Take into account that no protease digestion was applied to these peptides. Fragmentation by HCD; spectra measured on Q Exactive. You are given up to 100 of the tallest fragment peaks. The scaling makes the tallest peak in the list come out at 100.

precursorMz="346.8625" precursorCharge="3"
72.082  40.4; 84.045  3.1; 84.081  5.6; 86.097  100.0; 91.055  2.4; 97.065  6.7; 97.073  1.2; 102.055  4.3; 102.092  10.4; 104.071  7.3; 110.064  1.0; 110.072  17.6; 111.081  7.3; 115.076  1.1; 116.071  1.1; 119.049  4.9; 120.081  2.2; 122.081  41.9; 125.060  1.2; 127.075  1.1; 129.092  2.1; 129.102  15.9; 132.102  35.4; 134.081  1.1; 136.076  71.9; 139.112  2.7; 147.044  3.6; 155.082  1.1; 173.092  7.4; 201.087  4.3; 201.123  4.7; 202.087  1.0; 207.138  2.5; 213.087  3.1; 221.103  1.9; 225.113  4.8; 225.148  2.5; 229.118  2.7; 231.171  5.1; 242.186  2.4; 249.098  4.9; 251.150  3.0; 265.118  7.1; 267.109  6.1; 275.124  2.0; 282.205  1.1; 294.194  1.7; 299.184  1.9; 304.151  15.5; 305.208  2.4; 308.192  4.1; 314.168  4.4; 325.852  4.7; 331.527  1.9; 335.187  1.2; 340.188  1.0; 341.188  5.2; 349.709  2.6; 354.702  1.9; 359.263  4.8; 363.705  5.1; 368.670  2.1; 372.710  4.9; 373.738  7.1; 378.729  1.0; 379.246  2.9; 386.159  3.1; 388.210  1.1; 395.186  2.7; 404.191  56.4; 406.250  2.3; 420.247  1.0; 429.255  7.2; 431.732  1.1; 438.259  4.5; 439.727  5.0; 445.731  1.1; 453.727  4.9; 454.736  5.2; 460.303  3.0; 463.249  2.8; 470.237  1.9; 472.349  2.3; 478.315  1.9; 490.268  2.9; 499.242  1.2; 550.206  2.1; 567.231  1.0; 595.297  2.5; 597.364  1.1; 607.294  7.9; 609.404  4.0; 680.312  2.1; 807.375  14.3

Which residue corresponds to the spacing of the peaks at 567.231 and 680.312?
A residue mass of 113.084, that of leucine or isoleucine (L/I), matches the observed gap of 113.081.

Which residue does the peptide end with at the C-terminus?
It is leucine or isoleucine (L/I).

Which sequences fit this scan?
YEHHIKVL (99%)

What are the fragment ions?
L/I immonium 86.10, Y immonium 136.08, V immonium 72.08, y1 132.10, H immonium 110.07, y7-H2O^2 429.26, y6^2 373.74, a2 265.12, internal EH 267.11, K-NH3 immonium 84.08, precursor-NH3^3 341.19, y2 231.17, internal EH-H2O 249.10, y3 359.26, y7^2 438.26, E immonium 102.06, y5 609.40, E-H2O immonium 84.05, internal HI 251.15, internal HIK 379.25, y5^2 305.21, internal IK 242.19, y4 472.35, b5 680.31, internal HH 275.12, internal HIKV 478.32, b7-NH3^2 445.73, internal HHI 388.21, b4 567.23

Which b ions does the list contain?
b4 and b5.